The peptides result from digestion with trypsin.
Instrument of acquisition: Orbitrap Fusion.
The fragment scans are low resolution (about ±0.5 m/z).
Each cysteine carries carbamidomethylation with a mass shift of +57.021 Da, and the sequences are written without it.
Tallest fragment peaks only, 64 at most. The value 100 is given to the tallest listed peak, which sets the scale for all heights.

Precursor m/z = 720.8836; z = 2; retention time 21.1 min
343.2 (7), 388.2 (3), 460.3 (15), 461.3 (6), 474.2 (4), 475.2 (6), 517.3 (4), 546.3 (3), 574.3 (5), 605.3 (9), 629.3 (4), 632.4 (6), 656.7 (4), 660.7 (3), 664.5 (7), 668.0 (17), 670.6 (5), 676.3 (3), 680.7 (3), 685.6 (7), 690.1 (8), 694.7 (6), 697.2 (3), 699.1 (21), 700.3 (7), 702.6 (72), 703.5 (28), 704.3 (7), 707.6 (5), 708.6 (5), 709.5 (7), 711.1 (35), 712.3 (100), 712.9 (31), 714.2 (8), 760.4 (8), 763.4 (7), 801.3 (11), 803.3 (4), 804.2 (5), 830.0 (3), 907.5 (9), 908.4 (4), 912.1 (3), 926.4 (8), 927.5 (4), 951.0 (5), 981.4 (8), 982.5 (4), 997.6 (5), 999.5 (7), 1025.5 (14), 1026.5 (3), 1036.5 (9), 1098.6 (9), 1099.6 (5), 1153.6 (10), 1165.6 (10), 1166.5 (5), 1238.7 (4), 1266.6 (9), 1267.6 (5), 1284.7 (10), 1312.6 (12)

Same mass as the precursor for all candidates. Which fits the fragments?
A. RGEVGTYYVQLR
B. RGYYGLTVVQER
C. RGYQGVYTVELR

Candidate A, RGEVGTYYVQLR. Ion matches (b and y): 9 for A, 2 for B and 3 for C.

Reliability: 99%
Fragment assignments: [(712.3, "parent-H2O++"), (1025.5, "b9"), (1284.7, "y11"), (1153.6, "b10"), (605.3, "y10-H2O++"), (1266.6, "b11"), (1098.6, "y9"), (926.4, "b8"), (763.4, "b7"), (343.2, "b3"), (999.5, "y8"), (1099.6, "y9 isotope"), (997.6, "a9"), (1238.7, "a11"), (927.5, "b8 isotope"), (1026.5, "b9 isotope")]